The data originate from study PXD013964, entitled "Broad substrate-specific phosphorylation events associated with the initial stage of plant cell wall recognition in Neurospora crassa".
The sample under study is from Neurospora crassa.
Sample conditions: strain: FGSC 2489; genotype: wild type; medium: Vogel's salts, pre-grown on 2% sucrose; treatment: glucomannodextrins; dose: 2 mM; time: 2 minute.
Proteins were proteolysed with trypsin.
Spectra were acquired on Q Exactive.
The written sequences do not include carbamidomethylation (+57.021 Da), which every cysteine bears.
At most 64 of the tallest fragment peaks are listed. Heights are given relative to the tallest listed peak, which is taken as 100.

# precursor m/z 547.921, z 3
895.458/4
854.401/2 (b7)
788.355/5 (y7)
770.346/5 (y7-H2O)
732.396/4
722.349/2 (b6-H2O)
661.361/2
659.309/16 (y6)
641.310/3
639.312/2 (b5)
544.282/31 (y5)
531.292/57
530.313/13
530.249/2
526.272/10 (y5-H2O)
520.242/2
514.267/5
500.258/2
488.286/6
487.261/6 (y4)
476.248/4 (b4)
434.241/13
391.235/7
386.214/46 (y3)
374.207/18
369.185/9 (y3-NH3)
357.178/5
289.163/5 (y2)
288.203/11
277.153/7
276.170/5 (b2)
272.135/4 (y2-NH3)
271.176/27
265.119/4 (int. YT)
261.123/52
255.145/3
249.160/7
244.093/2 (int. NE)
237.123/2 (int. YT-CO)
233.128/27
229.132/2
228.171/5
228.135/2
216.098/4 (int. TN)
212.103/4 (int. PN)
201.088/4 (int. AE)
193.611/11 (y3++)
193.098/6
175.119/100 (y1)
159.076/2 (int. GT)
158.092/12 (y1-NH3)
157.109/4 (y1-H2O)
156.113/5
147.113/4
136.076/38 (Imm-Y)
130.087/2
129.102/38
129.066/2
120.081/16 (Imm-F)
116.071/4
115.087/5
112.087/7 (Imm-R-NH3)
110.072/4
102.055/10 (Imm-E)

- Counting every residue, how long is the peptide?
  Residues: 14.

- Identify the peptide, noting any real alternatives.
  FKAEYTNEDGTPNR (0.99)

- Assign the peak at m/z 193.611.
  What appears at m/z 193.611 is y3++, namely the last 3 residues (PNR), charge 2+.